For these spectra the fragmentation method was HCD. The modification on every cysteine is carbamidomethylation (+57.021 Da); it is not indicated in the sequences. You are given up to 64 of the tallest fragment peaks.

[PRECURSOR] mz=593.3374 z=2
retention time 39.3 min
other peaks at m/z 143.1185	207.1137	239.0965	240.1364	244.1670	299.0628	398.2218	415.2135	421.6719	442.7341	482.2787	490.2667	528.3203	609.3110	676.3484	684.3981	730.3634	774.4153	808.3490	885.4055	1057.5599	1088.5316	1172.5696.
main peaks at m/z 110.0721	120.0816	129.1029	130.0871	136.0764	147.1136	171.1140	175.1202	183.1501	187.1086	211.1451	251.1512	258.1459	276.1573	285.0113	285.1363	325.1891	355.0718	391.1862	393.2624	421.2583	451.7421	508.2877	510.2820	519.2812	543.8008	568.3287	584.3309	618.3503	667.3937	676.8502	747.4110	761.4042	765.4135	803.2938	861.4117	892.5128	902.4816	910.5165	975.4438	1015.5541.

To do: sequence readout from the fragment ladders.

Precursor at m/z 593.3374 and 2+, hence neutral mass 1184.660 Da.

Series: y; read from: C-terminus; start: water plus a proton (19.018):
y1 147.1136: +128.0958 = K
y2 276.1573: +129.0437 = E
y3 391.1862: +115.0289 = D
y4 519.2812: +128.0950 = K
y5 618.3503: +99.0691 = V
y6 765.4135: +147.0632 = F
y7 902.4816: +137.0681 = H
y8 1015.5541: +113.0725 = L/I
MH+ minus the last y ion: 170.11 = a gap that fits A + V, or G + L/I (order open)

b-ion series, N-terminus onward, starting at 1.007 (a proton):
b2 171.1140: +170.1067 = a gap that fits A + V, or G + L/I (order open)
b4 421.2583: +250.1443 = a gap that fits H + L/I (order open)
b5 568.3287: +147.0704 = F
b6 667.3937: +99.0650 = V
b8 910.5165: +243.1228 = a gap that fits D + K, or R + S (order open)
Gap between the last b ion and the whole peptide (MH+, less water): 257.14 = a gap that fits E + K, or R + T (order open)

These singly charged ions give only part of the sequence: (170.1067 Da)LHFVKDEK. L is written for L/I.

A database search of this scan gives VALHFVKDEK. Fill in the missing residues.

The gap of 170.1067 is VA, calculated 170.106.
The peptide's calculated mass is 1184.655 Da.

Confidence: 99%
Annotated peaks: 147.1136 (y1), 276.1573 (y2), 391.1862 (y3), 519.2812 (y4), 618.3503 (y5), 765.4135 (y6), 902.4816 (y7), 451.7421 (y7++), 1015.5541 (y8), 508.2877 (y8++), 543.8008 (y9++), 171.1140 (b2), 421.2583 (b4), 568.3287 (b5), 667.3937 (b6), 910.5165 (b8), 129.1029 (y1-H2O), 130.0871 (y1-NH3), 258.1459 (y2-H2O), 747.4110 (y6-H2O), 442.7341 (y7-H2O++), 892.5128 (b8-H2O), 143.1185 (a2), 393.2624 (a4), 584.3309 (prec-H2O++), 251.1512 (internal LH), 285.1363 (internal HF), 398.2218 (internal LHF), 490.2667 (internal FVKD), 110.0721 (Imm-H), 120.0816 (Imm-F)
Likely interfering peptide: PINMESVHMK, charge 2, m/z 593.29; its peaks: 211.1451 (b2), 325.1891 (b3), 415.2135 (y3), 730.3634 (y6), 975.4438 (y8), 1088.5316 (y9)